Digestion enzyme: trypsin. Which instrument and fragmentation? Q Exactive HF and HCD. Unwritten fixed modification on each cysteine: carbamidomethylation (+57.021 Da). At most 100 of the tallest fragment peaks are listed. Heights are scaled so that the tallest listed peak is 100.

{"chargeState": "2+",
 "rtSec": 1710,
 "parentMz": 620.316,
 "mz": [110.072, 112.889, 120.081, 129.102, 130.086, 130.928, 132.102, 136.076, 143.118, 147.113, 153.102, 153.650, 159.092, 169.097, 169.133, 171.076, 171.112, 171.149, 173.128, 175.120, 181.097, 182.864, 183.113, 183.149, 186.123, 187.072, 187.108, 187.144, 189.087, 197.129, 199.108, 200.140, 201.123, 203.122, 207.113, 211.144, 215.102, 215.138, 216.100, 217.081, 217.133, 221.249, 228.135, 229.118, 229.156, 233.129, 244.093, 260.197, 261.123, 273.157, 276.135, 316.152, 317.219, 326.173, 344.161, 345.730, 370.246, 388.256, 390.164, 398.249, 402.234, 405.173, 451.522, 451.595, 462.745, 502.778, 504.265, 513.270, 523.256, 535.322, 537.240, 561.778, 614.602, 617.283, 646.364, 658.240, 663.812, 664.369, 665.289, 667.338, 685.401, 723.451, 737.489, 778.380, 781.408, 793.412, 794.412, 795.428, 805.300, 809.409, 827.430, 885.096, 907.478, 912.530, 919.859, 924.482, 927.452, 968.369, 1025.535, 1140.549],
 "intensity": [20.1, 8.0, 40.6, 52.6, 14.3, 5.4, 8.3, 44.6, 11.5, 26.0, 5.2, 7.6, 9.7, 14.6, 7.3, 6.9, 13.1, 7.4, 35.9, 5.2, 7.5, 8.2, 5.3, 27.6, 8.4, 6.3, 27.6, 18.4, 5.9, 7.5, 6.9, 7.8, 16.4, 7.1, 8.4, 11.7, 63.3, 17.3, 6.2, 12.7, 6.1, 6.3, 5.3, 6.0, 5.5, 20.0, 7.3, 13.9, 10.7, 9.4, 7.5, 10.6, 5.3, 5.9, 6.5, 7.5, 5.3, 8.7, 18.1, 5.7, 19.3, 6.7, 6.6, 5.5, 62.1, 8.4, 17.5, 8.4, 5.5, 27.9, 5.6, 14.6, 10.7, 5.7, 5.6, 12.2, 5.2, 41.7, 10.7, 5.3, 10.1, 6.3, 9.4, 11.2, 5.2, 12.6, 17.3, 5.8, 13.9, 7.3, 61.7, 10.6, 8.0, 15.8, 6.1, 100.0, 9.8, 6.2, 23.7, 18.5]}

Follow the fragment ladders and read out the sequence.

For precursor m/z 620.316 and charge 2+: neutral mass 1238.617 Da.

y series from the C-terminal end, starting value H2O + H+ (19.018):
y1 147.113: +128.095 = K
y2 260.197: +113.084 = L/I
y3 388.256: +128.059 = Q
y4 535.322: +147.066 = F
y5 664.369: +129.047 = E
y6 827.430: +163.061 = Y
y7 924.482: +97.052 = P
y8 1025.535: +101.053 = T
y9 1140.549: +115.014 = D
MH+ - last y ion: 99.08 = V

b series from the N-terminal end, starting value H+ (1.007):
b2 215.102: +214.095 = a gap that may be D + V (this step gives no order)
b3 316.152: +101.050 = T

Calculated mass 1238.618 Da; matched peptide VDTPYEFQLK. Telling L from I takes more than these masses.

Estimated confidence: 0.99
Peaks accounted for: 120.08 Imm-F, 129.10 y1-H2O+, 130.09 y1-NH3+, 136.08 Imm-Y, 147.11 y1+, 171.11 int. TP-CO, 181.10 int. TP-H2O, 187.11 a2+, 189.09 int. DT-CO, 199.11 int. TP, 215.10 b2+, 217.08 int. DT, 233.13 int. PY-CO, 260.20 y2+, 261.12 int. PY, 276.14 int. FQ, 316.15 b3+, 370.25 y3-H2O+, 388.26 y3+, 390.16 int. PYE, 405.17 int. EFQ, 462.75 y7++, 504.27 y8-H2O++, 513.27 y8++, 535.32 y4+, 561.78 y9-H2O++, 646.36 y5-H2O+, 664.37 y5+, 665.29 int. PYEFQ, 778.38 int. PYEFQL, 809.41 y6-H2O+, 827.43 y6+, 924.48 y7+, 1025.54 y8+, 1140.55 y9+